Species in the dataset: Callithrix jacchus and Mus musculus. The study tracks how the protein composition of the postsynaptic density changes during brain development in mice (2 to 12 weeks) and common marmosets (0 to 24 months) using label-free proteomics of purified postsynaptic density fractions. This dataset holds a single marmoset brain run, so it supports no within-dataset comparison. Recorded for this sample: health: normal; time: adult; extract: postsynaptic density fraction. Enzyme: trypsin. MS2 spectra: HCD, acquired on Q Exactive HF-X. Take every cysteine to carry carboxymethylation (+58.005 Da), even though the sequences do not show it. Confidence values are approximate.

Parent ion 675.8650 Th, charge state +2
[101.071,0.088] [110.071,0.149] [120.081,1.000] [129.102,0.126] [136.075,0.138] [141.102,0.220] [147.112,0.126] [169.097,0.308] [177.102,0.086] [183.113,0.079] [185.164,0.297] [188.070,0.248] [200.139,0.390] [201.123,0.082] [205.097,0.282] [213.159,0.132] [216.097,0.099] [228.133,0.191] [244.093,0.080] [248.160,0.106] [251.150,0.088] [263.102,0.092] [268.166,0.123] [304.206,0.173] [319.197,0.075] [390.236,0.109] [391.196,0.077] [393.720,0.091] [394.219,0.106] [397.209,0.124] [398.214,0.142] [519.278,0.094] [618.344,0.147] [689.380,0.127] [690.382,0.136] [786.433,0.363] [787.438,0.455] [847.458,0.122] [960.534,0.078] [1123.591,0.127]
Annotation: 960.534 is y8, 1123.591 is y9 +Y, 228.133 is b2 +NI, 391.196 is b3 +Y, 200.139 is a2, 120.081 is F immonium, 136.075 is Y immonium
Best candidate: NIYLMSPLPFR (good)
Modified residues: none; Elemental formula: C64H99N15O15S; Calculated mass: 1349.7166 Da; Precursor mass error: -0.8 ppm; Backbone bonds with an ion: 2 of 10; Protein's organism: Callithrix jacchus; Order taken from the database: N1-I2, L4-R11
Probably co-isolated: LVSQDNFGFDLPAVEAATK, 3+, precursor 674.68. Ions: 147.112 is y1, 213.159 is b2, 248.160 is y2, 319.197 is y3, 390.236 is y4, 519.278 is y5, 618.344 is y6, 689.380 is y7, 786.433 is y8